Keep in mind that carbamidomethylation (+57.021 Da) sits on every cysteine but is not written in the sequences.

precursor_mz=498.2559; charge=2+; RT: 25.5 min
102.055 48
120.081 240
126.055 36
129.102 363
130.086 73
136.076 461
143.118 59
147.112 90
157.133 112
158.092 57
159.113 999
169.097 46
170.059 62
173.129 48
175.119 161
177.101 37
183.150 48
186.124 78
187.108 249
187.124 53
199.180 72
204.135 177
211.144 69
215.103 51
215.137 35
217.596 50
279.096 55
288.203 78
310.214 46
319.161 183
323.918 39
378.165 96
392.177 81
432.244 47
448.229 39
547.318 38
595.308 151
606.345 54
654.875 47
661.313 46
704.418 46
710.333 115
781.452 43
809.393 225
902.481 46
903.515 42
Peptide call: SVVDYIDGK 99%
Share of listed intensity explained: 65%
Bond coverage: 7 of 8
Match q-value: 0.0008
Protein: Histone deacetylase interacting domain-containing protein (H312_01200, A0A059F2W9)
Protein positions: 731-739
Taxon: Anncaliia algerae
Interpreted peaks: 129.102 y1-H2O | 130.086 y1-NH3 | 136.076 Y immonium | 147.112 y1 | 159.113 a2 | 169.097 b2-H2O | 186.124 y2-H2O | 187.108 b2 | 204.135 y2 | 215.103 internal-VD | 279.096 internal-DY | 319.161 y3 | 378.165 internal-VDY | 432.244 y4 | 595.308 y5 | 710.333 y6 | 809.393 y7

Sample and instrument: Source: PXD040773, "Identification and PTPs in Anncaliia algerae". Source organism: Anncaliia algerae. Sample details: material: purified polar tubes from germinated spores; extract: total extract: 2.5% SDS with 100 mM DTT. The protease here was trypsin. Instrument used: Q Exactive HF. Fragmentation used: HCD.